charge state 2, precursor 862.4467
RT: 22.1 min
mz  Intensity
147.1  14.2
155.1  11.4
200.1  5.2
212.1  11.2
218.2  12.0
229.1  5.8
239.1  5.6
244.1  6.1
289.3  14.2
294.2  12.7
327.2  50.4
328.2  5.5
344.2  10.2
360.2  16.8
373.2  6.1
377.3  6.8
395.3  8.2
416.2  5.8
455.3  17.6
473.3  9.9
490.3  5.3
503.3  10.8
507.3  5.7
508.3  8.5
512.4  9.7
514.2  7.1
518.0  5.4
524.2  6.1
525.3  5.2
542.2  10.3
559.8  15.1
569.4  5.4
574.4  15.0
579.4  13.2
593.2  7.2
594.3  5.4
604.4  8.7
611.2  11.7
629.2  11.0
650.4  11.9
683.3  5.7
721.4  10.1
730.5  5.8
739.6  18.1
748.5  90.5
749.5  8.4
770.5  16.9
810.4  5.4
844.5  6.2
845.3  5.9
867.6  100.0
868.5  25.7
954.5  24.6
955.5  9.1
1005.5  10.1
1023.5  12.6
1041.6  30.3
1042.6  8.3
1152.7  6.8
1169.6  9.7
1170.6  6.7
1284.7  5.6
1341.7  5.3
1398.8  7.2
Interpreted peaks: 867.6 y9 | 748.5 y16++ | 1041.6 y11 | 868.5 y9 isotope | 954.5 y10 | 739.6 y16-H2O++ | 455.3 y5-H2O | 770.5 y8 | 360.2 y4 | 574.4 y6 | 147.1 y1 | 289.3 y3 | 1023.5 a11 or y11-H2O | 218.2 y2 | 473.3 y5 | 512.4 y11-H2O++ | 1169.6 y12 | 955.5 y10 isotope | 1042.6 y11 isotope | 1398.8 y15 | 1152.7 y12-NH3 | 1170.6 y12 isotope | 229.1 b2 | 683.3 b7 | 1284.7 y13 | 1341.7 y14 | 200.1 y2-H2O
Candidates:
  LDPGGDQSSPPVTLAAAK (confident, 99%)
Theoretical neutral mass: 1722.8788 Da
Share of listed intensity explained: 59%
Bonds covered: 15 of 17
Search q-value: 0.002
Protein match: Integrin alpha-3 (Itga3, Q62470)
Taxon: Mus musculus
Specificity: one end was not made by the enzyme
Stretches of unproven order: L1-D2, P11-V12

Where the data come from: The specimen is from Mus musculus. Cell surface proteins biotinylated with Sulfo-NHS-SS-biotin and enriched, then digested; about 1 µg loaded on Evotips and separated on an Evosep One (15 cm column, 44 min) coupled to an Orbitrap Fusion Lumos, positive mode, with ion trap CID MS2. Sample conditions: material: pancreatic cancer cells; genotype: wild type (parental); extract: cell surface biotinylation enrichment. Digested with trypsin. The peptide ions were fragmented by HCD; the mass spectrometer was Orbitrap Fusion Lumos. The fragment scans are low resolution (about ±0.5 m/z).